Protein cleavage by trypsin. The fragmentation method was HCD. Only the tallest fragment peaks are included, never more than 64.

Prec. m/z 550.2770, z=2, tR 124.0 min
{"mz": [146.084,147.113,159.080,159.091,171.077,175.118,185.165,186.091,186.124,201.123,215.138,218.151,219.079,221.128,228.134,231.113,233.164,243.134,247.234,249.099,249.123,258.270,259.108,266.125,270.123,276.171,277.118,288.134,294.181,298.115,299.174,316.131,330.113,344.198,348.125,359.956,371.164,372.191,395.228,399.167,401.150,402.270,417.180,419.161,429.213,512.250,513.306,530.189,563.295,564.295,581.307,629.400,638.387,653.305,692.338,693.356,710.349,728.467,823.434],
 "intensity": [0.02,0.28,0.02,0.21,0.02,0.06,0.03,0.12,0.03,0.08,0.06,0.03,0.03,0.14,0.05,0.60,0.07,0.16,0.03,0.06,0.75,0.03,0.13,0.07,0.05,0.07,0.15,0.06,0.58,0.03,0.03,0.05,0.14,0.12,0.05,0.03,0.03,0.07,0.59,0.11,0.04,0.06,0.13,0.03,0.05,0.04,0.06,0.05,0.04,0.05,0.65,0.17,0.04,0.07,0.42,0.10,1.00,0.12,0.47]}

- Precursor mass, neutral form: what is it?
  1098.539 Da, which is the difference m/z − 1.00728 multiplied by 2.

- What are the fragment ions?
  710.349	y5
249.123	a2
581.307	y4
395.228	y3
294.181	y2
823.434	y6
692.338	y5-18
147.113	y1
159.091	imm W
243.134	internal IE
277.118	b2
259.108	b2-18
276.171	y2-18
372.191	b3-18
288.134	internal WT
215.138	internal IE-28
270.123	internal WT-18
429.213	internal IEW
316.131	internal EW
563.295	y4-18

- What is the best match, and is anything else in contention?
  EFIEWTFK
Probability correct: 99%

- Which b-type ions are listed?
  b2.

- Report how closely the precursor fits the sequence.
  The m/z calculates to 550.2766, so the error is +0.8 ppm.

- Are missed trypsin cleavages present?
  Zero missed sites.

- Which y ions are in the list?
  y1, y2, y3, y4, y5 and y6.